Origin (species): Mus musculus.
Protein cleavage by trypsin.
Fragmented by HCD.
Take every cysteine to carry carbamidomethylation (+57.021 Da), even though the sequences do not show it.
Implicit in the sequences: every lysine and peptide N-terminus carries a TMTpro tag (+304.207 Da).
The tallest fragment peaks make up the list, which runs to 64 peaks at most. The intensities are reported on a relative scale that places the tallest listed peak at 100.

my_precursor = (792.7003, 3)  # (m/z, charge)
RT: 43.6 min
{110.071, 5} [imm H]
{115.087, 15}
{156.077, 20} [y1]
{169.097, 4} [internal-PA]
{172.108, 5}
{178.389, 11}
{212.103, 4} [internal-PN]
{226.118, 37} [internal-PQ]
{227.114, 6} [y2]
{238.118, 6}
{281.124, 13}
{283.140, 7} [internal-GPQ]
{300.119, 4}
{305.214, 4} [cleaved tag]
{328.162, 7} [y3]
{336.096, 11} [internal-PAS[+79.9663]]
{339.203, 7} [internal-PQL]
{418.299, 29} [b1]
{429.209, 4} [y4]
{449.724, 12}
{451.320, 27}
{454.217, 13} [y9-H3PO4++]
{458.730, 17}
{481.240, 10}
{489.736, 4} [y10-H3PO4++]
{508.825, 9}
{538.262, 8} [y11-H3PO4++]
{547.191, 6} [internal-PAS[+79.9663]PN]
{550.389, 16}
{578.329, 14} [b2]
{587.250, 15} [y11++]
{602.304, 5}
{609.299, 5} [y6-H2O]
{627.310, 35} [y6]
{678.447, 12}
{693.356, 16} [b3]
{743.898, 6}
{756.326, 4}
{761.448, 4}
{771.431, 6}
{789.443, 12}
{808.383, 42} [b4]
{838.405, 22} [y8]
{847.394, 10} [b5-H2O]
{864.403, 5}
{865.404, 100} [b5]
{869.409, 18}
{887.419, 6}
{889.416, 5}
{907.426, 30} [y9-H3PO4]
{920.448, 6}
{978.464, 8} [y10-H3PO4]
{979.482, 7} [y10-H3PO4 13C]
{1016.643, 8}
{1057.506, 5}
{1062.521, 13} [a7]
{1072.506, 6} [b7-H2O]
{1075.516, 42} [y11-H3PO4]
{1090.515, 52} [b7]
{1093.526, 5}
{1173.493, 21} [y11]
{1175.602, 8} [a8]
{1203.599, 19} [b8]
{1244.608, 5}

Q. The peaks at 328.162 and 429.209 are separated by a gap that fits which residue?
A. The gap amounts to 101.047; the matching residue is threonine (T) at residue mass 101.048.

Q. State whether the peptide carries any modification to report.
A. Yes, the peptide carries phosphorylation on S11.

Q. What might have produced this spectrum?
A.
- LCDDGPQLPAS[+79.9663]PNPTTTAH	very high, 99%

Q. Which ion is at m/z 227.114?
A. The peak at m/z 227.114 comes from y2, that is, the last 2 residues (AH), charge 1+.

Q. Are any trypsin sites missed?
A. The peptide contains none.